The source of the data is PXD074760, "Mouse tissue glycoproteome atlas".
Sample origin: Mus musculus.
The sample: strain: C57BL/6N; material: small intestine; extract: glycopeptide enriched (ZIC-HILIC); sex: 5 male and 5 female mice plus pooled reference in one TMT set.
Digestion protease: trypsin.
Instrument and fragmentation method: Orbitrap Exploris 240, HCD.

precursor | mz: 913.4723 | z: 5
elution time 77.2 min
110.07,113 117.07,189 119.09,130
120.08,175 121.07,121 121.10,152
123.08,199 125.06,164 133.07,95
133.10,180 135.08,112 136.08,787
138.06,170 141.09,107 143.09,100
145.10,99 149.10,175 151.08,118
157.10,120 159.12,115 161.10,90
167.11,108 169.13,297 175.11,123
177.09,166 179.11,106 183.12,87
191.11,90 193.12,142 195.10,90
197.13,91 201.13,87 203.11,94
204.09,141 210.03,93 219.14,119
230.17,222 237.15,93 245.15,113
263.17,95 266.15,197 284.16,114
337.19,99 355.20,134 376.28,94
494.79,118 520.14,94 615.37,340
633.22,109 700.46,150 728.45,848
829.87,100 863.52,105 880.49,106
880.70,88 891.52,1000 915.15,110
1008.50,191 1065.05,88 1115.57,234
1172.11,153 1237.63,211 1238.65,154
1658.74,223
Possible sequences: {"[+229.1629]-ALSGGLYPVSAVLC[+57.0215]DDEIMLTIK[+229.1629]PGEHGSTYGGNPLGC[+57.0215]R": "possible, 60%", "something unlisted": "possible, 40%"}
Observed mass: 4562.325 Da
Identified fragments: y_16 (1658.74) | y_16^2 (829.87) | y_17^2 (1008.50) | y_18^2 (1065.05) | y_19^2 (1115.57) | y_20^2 (1172.11) | y_21^2 (1237.63) | b_5 (615.37) | b_6 (728.45) | b_7 (891.52) | a_6 (700.46) | a_7 (863.52) | internal PVS-H2O (266.15) | internal PVS (284.16) | internal PVSA (355.20) | internal C[+57.0215]DDE (520.14) | immonium H (110.07) | immonium Y (136.08) | cleaved tag (230.17)